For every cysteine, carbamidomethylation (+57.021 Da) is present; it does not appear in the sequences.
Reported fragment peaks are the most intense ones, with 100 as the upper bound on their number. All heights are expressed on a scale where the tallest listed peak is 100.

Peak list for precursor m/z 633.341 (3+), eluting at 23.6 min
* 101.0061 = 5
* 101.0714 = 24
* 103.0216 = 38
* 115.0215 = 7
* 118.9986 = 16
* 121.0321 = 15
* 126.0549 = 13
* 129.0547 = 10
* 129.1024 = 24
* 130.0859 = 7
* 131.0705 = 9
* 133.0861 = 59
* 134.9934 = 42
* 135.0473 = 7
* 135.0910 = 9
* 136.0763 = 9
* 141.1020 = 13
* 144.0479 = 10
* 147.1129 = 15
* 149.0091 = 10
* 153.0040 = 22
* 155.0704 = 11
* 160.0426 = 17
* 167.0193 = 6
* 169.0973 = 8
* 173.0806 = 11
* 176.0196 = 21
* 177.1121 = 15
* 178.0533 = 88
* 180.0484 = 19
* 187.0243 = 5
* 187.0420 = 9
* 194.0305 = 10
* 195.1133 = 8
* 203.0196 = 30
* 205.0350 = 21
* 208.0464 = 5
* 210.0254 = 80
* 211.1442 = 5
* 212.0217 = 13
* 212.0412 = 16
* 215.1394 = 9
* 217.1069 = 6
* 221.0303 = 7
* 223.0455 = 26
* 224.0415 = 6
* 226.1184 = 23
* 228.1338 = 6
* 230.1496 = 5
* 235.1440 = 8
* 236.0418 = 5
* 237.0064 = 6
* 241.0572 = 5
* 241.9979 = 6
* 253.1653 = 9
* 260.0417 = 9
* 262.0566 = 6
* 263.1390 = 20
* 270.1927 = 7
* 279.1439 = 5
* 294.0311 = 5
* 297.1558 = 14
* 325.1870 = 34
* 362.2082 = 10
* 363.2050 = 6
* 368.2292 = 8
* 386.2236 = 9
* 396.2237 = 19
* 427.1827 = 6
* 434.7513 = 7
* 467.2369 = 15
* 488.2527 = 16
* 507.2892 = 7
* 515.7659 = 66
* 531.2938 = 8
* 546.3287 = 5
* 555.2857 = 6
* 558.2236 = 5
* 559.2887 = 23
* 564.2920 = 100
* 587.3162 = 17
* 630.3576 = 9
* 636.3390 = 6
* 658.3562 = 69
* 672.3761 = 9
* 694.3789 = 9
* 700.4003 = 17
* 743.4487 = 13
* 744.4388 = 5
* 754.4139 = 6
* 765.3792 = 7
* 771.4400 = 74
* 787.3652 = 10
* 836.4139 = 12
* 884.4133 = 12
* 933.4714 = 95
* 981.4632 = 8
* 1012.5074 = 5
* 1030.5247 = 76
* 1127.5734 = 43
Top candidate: APQVYVLPPPAEEMTKK, probability 0.99
Monoisotopic mass: 1897.0019 Da; Cleavages seen: 12 of 16; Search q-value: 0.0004; Observed mass: 1897.001 Da
Fragment assignments: 101.0714: Q immonium, 129.1024: y1-H2O+, 130.0859: y1-NH3+, 136.0763: Y immonium, 141.1020: a2+, 147.1129: y1+, 169.0973: b2+, 279.1439: b3-H2O+, 297.1558: b3+, 325.1870: int. PQV, 362.2082: int. VYV, 363.2050: int. PPPA, 368.2292: a4+, 396.2237: b4+, 427.1827: int. PAEE, 467.2369: y8++, 488.2527: int. PQVY, 515.7659: y9++, 531.2938: a5+, 555.2857: y10-H2O++, 558.2236: int. PAEEM, 559.2887: b5+, 564.2920: y10++, 587.3162: int. PQVYV, 630.3576: a6+, 636.3390: y5+, 658.3562: b6+, 700.4003: int. PQVYVL, 743.4487: a7+, 754.4139: b7-NH3+, 765.3792: y6+, 771.4400: b7+, 836.4139: y7+, 933.4714: y8+, 1012.5074: y9-H2O+, 1030.5247: y9+, 1127.5734: y10+

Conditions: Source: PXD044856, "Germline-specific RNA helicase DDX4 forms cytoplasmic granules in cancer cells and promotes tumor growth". Sample origin: Homo sapiens. Conditions of this sample: treatment: control IgG immunoprecipitation; extract: immunoprecipitate. Protease: trypsin. Mass spectrometer LTQ Orbitrap Elite, fragmentation HCD.